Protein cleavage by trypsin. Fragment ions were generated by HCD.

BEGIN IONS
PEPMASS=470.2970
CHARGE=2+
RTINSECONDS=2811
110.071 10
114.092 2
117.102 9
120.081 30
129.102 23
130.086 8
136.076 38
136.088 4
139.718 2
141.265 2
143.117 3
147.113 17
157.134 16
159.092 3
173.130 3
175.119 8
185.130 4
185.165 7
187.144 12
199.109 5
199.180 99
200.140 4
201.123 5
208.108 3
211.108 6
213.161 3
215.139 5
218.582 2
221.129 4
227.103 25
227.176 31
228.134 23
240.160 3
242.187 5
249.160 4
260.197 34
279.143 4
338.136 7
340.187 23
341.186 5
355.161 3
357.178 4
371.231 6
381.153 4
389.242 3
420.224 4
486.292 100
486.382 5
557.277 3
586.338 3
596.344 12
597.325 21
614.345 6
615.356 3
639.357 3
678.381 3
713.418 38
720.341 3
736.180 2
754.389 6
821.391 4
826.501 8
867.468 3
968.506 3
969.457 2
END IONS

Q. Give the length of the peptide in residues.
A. The peptide is 8 residues long.

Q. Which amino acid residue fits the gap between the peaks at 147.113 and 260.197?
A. Delta = 113.084; match: leucine or isoleucine (L/I) (residue mass 113.084).

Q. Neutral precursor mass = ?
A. (m/z − 1.00728) × 2 = 938.579 Da.

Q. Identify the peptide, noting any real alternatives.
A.
1. LIVQPELK [0.99]

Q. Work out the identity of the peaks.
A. 147.11 is y1 +K | 260.20 is y2 +L | 389.24 is y3 +E | 486.29 is y4 +P | 614.35 is y5 +Q | 713.42 is y6 +V | 826.50 is y7 +I | 227.18 is b2 +LI | 129.10 is y1-H2O | 130.09 is y1-NH3 | 242.19 is y2-H2O | 371.23 is y3-H2O | 596.34 is y5-H2O | 597.33 is y5-NH3 | 199.18 is a2 | 185.17 is internal IV-CO | 199.11 is internal PE-CO | 200.14 is internal VQ-CO | 213.16 is internal IV | 227.10 is internal PE | 228.13 is internal VQ | 340.19 is internal PEL | 355.16 is internal QPE

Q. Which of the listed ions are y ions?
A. y1, y2, y3, y4, y5, y6 and y7.

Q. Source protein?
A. Desmoplakin (DSP, P15924), residues 87 to 94.